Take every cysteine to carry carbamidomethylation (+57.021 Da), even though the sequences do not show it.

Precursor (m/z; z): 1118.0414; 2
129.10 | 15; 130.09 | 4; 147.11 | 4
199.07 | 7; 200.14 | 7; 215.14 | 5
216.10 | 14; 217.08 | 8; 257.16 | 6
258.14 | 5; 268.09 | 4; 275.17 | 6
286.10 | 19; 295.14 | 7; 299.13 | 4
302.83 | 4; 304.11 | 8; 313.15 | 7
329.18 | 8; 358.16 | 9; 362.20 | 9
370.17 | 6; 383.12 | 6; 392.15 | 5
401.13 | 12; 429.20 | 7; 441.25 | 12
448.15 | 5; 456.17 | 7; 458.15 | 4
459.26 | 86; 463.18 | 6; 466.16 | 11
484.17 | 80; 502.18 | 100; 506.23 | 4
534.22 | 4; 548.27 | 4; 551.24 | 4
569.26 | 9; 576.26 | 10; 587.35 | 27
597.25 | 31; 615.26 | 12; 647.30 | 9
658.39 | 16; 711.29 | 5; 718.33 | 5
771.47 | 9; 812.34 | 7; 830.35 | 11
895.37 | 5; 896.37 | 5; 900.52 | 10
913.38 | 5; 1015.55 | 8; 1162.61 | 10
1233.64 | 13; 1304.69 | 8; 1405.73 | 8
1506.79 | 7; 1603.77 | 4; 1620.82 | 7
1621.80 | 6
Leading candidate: [Gln->pyro-Glu]-QSSDTLNTTAAFDELAKPSQK
Estimated confidence: near certain
Close rivals: none
PTMs: cyclisation to pyroglutamate on the N-terminus
Elemental formula: C95H151N25O37
Precursor error: -0.9 ppm
Intensity explained: 86%
Bond coverage: 19 of 20
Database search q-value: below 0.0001
From protein: Ubiquinol oxidase subunit 2 (cyoA, B4EU46)
Neutral mass: 2234.068 Da
Explained peaks:
129.10 | 15 "y(1)-H2O"; 130.09 | 4 "y(1)-NH3"; 147.11 | 4 "y(1)"
199.07 | 7 "b(2)"; 200.14 | 7 "internal-AK"; 215.14 | 5 "internal-TL"
216.10 | 14 "internal-NT"; 217.08 | 8 "internal-DT"; 257.16 | 6 "y(2)-H2O"
258.14 | 5 "y(2)-NH3"; 268.09 | 4 "b(3)-H2O"; 275.17 | 6 "y(2)"
286.10 | 19 "b(3)"; 295.14 | 7 "internal-PSQ-H2O"; 299.13 | 4 "n/a"
302.83 | 4 "n/a"; 304.11 | 8 "internal-SDT"; 313.15 | 7 "internal-PSQ"
329.18 | 8 "internal-TLN"; 358.16 | 9 "internal-DEL"; 362.20 | 9 "y(3)"
370.17 | 6 "n/a"; 383.12 | 6 "b(4)-H2O"; 392.15 | 5 "internal-FDE"
401.13 | 12 "b(4)"; 429.20 | 7 "internal-DELA"; 441.25 | 12 "y(4)-H2O"
448.15 | 5 "n/a"; 456.17 | 7 "n/a"; 458.15 | 4 "n/a"
459.26 | 86 "y(4)"; 463.18 | 6 "internal-AFDE"; 466.16 | 11 "n/a"
484.17 | 80 "b(5)-H2O"; 502.18 | 100 "b(5)"; 506.23 | 4 "n/a"
534.22 | 4 "n/a"; 548.27 | 4 "n/a"; 551.24 | 4 "n/a"
569.26 | 9 "n/a"; 576.26 | 10 "n/a"; 587.35 | 27 "y(5)"
597.25 | 31 "b(6)-H2O"; 615.26 | 12 "b(6)"; 647.30 | 9 "n/a"
658.39 | 16 "y(6)"; 711.29 | 5 "b(7)-H2O"; 718.33 | 5 "n/a"
771.47 | 9 "y(7)"; 812.34 | 7 "b(8)-H2O"; 830.35 | 11 "b(8)"
895.37 | 5 "n/a"; 896.37 | 5 "n/a"; 900.52 | 10 "y(8)"
913.38 | 5 "b(9)-H2O"; 1015.55 | 8 "y(9)"; 1162.61 | 10 "y(10)"
1233.64 | 13 "y(11)"; 1304.69 | 8 "y(12)"; 1405.73 | 8 "y(13)"
1506.79 | 7 "y(14)"; 1603.77 | 4 "n/a"; 1620.82 | 7 "y(15)"
1621.80 | 6 "n/a"

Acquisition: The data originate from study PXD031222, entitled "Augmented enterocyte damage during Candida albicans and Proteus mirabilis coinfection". The study's record names Candida albicans and Proteus mirabilis HI4320. Sample conditions: strain: HI4320; medium: KBM cell culture medium; treatment: none (unconditioned medium); time: 5 h. The proteins underwent trypsin digestion. The instrument in this experiment was Q Exactive HF.